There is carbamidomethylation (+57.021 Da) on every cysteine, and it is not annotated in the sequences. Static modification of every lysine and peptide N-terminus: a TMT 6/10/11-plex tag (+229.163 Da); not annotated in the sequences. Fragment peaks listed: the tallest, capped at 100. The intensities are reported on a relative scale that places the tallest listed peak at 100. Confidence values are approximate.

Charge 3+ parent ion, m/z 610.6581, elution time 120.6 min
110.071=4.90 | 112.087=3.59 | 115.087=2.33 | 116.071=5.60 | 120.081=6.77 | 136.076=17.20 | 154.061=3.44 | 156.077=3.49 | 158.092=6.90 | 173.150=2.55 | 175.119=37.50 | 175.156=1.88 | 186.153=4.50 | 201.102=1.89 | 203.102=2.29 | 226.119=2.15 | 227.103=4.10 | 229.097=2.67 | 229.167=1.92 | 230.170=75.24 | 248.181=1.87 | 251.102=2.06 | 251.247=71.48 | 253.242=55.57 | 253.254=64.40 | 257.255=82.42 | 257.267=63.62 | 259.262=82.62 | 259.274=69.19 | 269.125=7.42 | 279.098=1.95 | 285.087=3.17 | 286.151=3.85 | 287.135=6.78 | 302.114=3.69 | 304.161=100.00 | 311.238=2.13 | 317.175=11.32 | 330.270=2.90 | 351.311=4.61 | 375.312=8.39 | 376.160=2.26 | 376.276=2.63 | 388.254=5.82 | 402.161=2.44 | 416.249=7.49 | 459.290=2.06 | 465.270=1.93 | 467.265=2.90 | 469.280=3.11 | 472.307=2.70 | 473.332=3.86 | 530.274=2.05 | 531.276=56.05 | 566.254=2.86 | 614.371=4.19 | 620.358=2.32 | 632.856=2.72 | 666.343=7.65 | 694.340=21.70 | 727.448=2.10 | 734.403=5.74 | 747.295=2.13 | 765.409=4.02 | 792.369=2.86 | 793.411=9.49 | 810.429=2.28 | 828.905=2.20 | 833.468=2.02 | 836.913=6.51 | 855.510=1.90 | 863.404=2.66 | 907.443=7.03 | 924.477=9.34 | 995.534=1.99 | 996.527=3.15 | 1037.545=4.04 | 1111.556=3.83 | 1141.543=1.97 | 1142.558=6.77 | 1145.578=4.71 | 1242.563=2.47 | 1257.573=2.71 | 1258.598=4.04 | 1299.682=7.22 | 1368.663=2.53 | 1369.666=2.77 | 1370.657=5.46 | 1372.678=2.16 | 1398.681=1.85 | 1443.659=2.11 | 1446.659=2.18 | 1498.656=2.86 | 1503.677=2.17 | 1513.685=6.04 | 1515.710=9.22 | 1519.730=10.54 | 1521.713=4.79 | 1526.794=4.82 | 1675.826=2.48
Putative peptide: WDYVNKFDER 99%
Mods: only the fixed ones | Monoisotopic mass: 1828.9514 Da | Precursor error: +0.6 ppm | Backbone bonds with an ion: 8 of 9 | From protein: Dermatopontin (MGAL_10B003483, A0A8B6EBN9) | Termini: one end was not made by the enzyme | Order not shown by the fragments: F7-D8
Peak labels:
m/z 175.12: y1
m/z 304.16: y2
m/z 566.25: y4
m/z 1037.55: y6
m/z 1299.68: y8
m/z 416.25: b1
m/z 531.28: b2
m/z 694.34: b3
m/z 793.41: b4
m/z 907.44: b5
m/z 632.86: b6++
m/z 1526.79: b8
m/z 158.09: y1-NH3
m/z 286.15: y2-H2O
m/z 287.14: y2-NH3
m/z 402.16: y3-NH3
m/z 388.25: a1
m/z 666.34: a3
m/z 765.41: a4
m/z 620.36: internal KFD
m/z 734.40: internal NKFD
m/z 112.09: imm. R-NH3
m/z 120.08: imm. F
m/z 136.08: imm. Y
m/z 230.17: whole tag

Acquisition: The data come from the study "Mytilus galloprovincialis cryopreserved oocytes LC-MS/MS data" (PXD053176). Material from Mytilus galloprovincialis was analysed. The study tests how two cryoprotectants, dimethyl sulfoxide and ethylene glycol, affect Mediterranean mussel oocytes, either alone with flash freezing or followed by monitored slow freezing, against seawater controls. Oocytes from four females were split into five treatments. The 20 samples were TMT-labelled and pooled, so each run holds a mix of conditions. Conditions of this sample: material: oocytes; multiplexed conditions: seawater control, DMSO 1.5 M, ethylene glycol 1.5 M, each cryoprotectant with flash freezing or monitored slow freezing; fraction: 5. Proteins were proteolysed with trypsin. The data come from LTQ Orbitrap Elite.